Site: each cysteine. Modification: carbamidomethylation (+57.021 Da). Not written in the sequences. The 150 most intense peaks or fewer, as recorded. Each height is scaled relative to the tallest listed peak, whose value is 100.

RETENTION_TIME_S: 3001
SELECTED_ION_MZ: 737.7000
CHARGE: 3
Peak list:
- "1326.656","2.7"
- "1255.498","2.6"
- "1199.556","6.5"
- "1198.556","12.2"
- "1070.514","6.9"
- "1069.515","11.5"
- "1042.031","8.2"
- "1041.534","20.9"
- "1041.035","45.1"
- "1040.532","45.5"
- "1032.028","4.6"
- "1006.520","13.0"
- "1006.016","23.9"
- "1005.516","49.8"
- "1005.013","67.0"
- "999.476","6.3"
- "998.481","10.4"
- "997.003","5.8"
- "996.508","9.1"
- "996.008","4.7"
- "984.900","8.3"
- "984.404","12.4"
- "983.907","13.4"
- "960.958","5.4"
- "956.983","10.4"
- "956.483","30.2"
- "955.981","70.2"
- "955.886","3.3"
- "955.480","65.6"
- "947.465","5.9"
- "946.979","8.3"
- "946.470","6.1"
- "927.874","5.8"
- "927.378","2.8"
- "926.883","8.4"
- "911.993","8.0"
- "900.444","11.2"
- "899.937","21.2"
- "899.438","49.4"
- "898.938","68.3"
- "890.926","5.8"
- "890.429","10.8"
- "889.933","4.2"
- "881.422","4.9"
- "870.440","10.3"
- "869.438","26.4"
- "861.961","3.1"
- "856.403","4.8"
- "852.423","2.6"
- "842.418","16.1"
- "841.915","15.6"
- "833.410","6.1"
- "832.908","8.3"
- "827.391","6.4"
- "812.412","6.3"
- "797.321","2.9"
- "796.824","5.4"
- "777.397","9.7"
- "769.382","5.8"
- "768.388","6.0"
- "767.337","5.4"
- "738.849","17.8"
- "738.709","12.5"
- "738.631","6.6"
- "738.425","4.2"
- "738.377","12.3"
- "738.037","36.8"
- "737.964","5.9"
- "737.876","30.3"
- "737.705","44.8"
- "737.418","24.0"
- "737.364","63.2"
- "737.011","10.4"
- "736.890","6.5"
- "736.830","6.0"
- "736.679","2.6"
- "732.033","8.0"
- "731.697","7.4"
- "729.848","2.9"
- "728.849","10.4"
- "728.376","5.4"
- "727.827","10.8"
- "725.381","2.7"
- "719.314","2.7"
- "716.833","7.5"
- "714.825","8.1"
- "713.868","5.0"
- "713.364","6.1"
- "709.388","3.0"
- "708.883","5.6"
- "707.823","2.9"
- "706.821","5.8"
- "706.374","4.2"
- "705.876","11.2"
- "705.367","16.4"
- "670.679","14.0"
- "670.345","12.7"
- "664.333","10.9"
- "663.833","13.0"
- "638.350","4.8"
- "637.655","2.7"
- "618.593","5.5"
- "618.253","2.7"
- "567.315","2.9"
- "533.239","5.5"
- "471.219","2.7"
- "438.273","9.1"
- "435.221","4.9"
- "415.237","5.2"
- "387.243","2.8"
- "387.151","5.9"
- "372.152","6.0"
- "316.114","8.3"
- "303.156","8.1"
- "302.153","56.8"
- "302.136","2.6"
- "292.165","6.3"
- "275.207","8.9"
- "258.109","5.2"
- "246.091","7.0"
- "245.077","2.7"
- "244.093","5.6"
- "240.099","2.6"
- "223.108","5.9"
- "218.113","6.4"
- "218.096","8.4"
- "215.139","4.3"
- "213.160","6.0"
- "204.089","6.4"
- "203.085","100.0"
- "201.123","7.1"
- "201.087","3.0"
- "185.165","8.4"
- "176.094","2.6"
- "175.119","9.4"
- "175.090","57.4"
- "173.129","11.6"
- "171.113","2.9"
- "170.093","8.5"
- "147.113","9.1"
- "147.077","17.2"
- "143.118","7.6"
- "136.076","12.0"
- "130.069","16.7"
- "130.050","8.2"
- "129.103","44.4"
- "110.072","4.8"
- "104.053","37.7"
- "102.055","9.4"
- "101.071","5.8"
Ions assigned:
m/z 147.113: y1
m/z 275.207: y2
m/z 438.273: y3
m/z 567.315: y4
m/z 638.350: y5
m/z 725.381: y6
m/z 812.412: y7
m/z 869.438: y8
m/z 435.221: y8 2+
m/z 998.481: y9
m/z 1069.515: y10
m/z 1198.556: y11
m/z 1326.656: y12
m/z 663.833: y12 2+
m/z 713.364: y13 2+
m/z 777.397: y14 2+
m/z 841.915: y15 2+
m/z 898.938: y16 2+
m/z 955.480: y17 2+
m/z 1005.013: y18 2+
m/z 670.345: y18 3+
m/z 1040.532: y19 2+
m/z 203.085: b2
m/z 302.153: b3
m/z 415.237: b4
m/z 129.103: y1-H2O
m/z 768.388: y14-H2O 2+
m/z 832.908: y15-H2O 2+
m/z 889.933: y16-H2O 2+
m/z 890.429: y16-NH3 2+
m/z 946.470: y17-H2O 2+
m/z 996.008: y18-H2O 2+
m/z 1032.028: y19-NH3 2+
m/z 996.508: b9-NH3
m/z 175.090: a2
m/z 387.243: a4
m/z 731.697: parent-H2O 3+
m/z 737.705: parent 3+
m/z 143.118: int(AV-CO)
m/z 171.113: int(AV)
m/z 185.165: int(VL-CO)
m/z 201.087: int(EA)
m/z 213.160: int(VL)
m/z 240.099: int(EQ-H2O)
m/z 244.093: int(NE)
m/z 258.109: int(EQ)
m/z 292.165: int(YK)
m/z 372.152: int(NEQ)
m/z 387.151: int(EAEG)
m/z 471.219: int(NEQV)
m/z 101.071: Imm-Q
m/z 102.055: Imm-E
m/z 104.053: Imm-M
m/z 136.076: Imm-Y
m/z 176.094: a2 13C
m/z 204.089: b2 13C
m/z 303.156: b3 13C
m/z 664.333: y12 2+ 13C
m/z 670.679: y18 3+ 13C
m/z 713.868: y13 2+ 13C
m/z 732.033: parent-H2O 3+ 13C
m/z 738.037: parent 3+ 13C
m/z 738.377: parent 3+ 13C2
m/z 738.709: parent 3+ 13C3
m/z 833.410: y15-H2O 2+ 13C
m/z 842.418: y15 2+ 13C
m/z 870.440: y8 13C
m/z 890.926: y16-NH3 2+ 13C
m/z 899.438: y16 2+ 13C
m/z 899.937: y16 2+ 13C2
m/z 900.444: y16 2+ 13C3
m/z 946.979: y17-H2O 2+ 13C
m/z 955.981: y17 2+ 13C
m/z 956.483: y17 2+ 13C2
m/z 956.983: y17 2+ 13C3
m/z 999.476: y9 13C
m/z 1005.516: y18 2+ 13C
m/z 1006.016: y18 2+ 13C2
m/z 1006.520: y18 2+ 13C3
m/z 1041.035: y19 2+ 13C
m/z 1041.534: y19 2+ 13C2
m/z 1042.031: y19 2+ 13C3
m/z 1070.514: y10 13C
m/z 1199.556: y11 13C
Peptide matches:
#1 MAVLNEQVKEAEGSSAEYKK [probable]
Modified residues: none; Molecular formula: C94H155N25O34S; Precursor mass error: -4.8 ppm; Explained intensity: 73%; Protein match: Nuclear autoantigenic sperm protein (NASP, P49321); Residues: 618-637; Observed mass: 2210.078 Da; Order not fixed by the main ion series: none

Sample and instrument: The sample was sourced from Homo sapiens. Conditions of this sample: strain: K562; material: cytoplasmic fraction; extract: total protein; method: nanoLC-MS/MS Q Exactive Plus, data-dependent. The proteins had been digested by trypsin. Fragmentation by HCD.